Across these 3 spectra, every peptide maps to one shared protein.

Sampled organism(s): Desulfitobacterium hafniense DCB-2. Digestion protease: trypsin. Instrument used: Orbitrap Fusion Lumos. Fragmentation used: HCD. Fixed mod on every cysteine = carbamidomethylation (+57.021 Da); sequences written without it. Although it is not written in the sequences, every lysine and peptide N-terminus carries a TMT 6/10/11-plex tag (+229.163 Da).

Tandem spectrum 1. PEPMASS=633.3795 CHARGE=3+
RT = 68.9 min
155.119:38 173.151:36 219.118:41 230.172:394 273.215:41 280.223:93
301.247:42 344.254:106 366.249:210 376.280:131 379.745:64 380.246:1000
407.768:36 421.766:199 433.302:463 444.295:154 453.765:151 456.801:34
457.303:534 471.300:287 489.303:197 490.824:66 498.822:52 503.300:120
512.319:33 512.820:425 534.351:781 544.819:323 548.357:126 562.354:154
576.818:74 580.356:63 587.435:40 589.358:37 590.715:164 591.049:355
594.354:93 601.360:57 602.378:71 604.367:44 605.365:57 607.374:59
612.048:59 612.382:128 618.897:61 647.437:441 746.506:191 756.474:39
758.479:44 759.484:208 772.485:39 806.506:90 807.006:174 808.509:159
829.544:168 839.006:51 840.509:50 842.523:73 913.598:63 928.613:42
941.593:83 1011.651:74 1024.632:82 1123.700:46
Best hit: KGDM(+15.99)VM(+15.99)VITGK (confident)
Assigned peaks: 230.172 cleaved tag, 376.280 y1, 380.246 b3(2+), 433.302 y2, 453.765 b4(2+), 503.300 b5(2+), 534.351 y3, 576.818 b6(2+), 587.435 b1, 612.048 precursor-CH4SO(3+), 612.382 precursor-CH4SO(3+) iso1, 647.437 y4, 746.506 y5, 759.484 b3, 829.544 y6-CH4SO, 842.523 b4-CH4SO, 928.613 y7-CH4SO, 941.593 b5-CH4SO

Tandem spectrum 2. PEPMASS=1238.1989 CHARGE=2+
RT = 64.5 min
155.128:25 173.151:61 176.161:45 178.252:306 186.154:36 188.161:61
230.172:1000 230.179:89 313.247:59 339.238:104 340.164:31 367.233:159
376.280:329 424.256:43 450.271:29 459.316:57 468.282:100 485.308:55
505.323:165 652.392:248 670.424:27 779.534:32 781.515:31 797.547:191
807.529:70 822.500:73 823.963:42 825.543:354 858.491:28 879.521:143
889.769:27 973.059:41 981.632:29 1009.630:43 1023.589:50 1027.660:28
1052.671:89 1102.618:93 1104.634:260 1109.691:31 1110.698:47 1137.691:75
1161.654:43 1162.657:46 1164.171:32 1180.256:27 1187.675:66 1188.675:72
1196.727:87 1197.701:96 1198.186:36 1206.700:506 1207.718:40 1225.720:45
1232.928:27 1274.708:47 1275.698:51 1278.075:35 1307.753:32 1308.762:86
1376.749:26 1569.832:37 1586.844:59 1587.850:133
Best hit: HTKPSQSM(+15.99)PQGGIFEK (confident)
Assigned peaks: 230.172 cleaved tag, 339.238 a1, 340.164 int. PQGG, 367.233 b1, 376.280 y1, 450.271 b2-H2O, 459.316 int. TK, 468.282 b2, 505.323 y2, 652.392 y3, 797.547 a3, 807.529 b3-H2O, 822.500 y5, 825.543 b3, 879.521 y6, 981.632 a5, 1009.630 b5, 1104.634 y8, 1109.691 a6, 1137.691 b6, 1187.675 y9-CH4SO, 1188.675 y9-CH4SO iso1, 1274.708 y10-CH4SO, 1307.753 b8-CH4SO, 1586.844 y13-CH4SO

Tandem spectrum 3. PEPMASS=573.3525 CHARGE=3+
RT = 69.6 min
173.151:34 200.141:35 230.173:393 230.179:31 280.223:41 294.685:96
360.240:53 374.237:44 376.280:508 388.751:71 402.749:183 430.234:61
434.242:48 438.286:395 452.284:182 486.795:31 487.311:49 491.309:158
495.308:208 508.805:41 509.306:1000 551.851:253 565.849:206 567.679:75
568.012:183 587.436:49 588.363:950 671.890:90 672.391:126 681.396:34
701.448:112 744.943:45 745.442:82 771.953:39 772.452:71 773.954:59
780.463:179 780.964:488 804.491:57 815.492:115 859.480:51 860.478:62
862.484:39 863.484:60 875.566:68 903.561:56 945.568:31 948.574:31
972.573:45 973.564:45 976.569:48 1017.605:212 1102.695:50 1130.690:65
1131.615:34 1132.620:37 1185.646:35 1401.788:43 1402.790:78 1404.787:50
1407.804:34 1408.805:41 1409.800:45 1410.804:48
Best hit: KCGVNLPDK (confident)
Assigned peaks: 230.173 cleaved tag, 294.685 y3(2+), 374.237 b2(2+), 376.280 y1, 402.749 b3(2+), 452.284 b4(2+), 491.309 y2, 509.306 b5(2+), 565.849 b6(2+), 567.679 precursor-NH3(3+), 587.436 b1, 588.363 y3, 671.890 b8(2+), 672.391 b8(2+) iso1, 701.448 y4, 804.491 b3, 815.492 y5, 875.566 a4, 903.561 b4, 1017.605 b5, 1102.695 a6, 1130.690 b6, 1131.615 y8, 1132.620 y8 iso1

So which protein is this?
Large ribosomal subunit protein uL24 (rplX, Q250M1).

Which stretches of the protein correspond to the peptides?
KGDMVMVITGK (12-22), HTKPSQSMPQGGIFEK (51-66), KCGVNLPDK (103-111).

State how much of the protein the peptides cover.
Together they cover 36 out of 112 residues (32%).